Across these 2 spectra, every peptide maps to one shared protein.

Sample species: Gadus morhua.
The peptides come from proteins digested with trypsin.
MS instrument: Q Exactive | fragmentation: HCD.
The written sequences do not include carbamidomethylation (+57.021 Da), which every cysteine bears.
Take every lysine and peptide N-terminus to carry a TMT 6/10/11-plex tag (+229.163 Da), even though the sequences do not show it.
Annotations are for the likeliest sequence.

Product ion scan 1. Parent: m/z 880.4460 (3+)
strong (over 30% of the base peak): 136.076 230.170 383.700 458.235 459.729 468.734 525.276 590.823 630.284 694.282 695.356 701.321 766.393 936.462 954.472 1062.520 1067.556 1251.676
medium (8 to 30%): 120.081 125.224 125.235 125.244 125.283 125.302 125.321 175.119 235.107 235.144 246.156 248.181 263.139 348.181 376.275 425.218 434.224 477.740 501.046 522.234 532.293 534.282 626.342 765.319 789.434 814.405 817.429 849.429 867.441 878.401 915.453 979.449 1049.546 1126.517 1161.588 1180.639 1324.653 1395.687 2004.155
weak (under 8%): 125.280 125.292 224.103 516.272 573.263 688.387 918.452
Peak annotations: 936.462 (b7-H2O); 136.076 (imm Y); 1067.556 (b8); 954.472 (b7); 1062.520 (y10-CH4SO); 701.321 (y7-CH4SO); 630.284 (y6-CH4SO); 695.356 (b4); 766.393 (b5); 458.235 (y4-CH4SO); 694.282 (y6); 230.170 (whole tag); 1251.676 (b10); 765.319 (y7); 246.156 (y2); 915.453 (y9-CH4SO); 532.293 (b3); 1180.639 (b9); 814.405 (y8-CH4SO); 867.441 (b6); 175.119 (y1); 120.081 (imm F); 1049.546 (b8-H2O); 1126.517 (y10); 1161.588 (y11-CH4SO); 1324.653 (y12-CH4SO); 522.234 (y4); 979.449 (y9); 878.401 (y8); 1395.687 (y13-CH4SO); 849.429 (b6-H2O); 573.263 (y5-CH4SO)
Candidates: {"SNTYATSLLAYVFTLAGDM(ox)EAR": 0.99}

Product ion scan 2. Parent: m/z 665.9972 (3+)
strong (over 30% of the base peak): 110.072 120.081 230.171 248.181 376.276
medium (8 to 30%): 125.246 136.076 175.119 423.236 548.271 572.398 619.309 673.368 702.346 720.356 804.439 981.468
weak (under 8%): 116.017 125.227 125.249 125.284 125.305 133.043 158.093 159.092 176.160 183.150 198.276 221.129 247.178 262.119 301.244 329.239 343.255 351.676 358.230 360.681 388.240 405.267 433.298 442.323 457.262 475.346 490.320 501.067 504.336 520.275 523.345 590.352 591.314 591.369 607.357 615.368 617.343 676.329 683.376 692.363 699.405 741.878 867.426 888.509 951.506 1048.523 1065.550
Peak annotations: 120.081 (imm F); 230.171 (whole tag); 720.356 (b5); 548.271 (b3); 619.309 (b4); 804.439 (y7-CH4SO); 702.346 (b5-H2O); 423.236 (y3); 175.119 (y1); 981.468 (b7); 1065.550 (y9-CH4SO); 591.314 (a4); 951.506 (y8-CH4SO); 607.357 (y5); 867.426 (b6); 692.363 (a5); 388.240 (b2); 520.275 (a3); 158.093 (y1-NH3); 133.043 (imm C(cam))
Candidates: {"TGCATFNFNM(ox)ALFTR": 0.90}

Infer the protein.
Alpha-2-macroglobulin-like (LOC115560909, A0A8C5BZ34).

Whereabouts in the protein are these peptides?
TGCATFNFNMALFTR (304-318), SNTYATSLLAYVFTLAGDMEAR (1140-1161).

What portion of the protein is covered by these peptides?
Residue count: 37 covered of 1464 total (3%).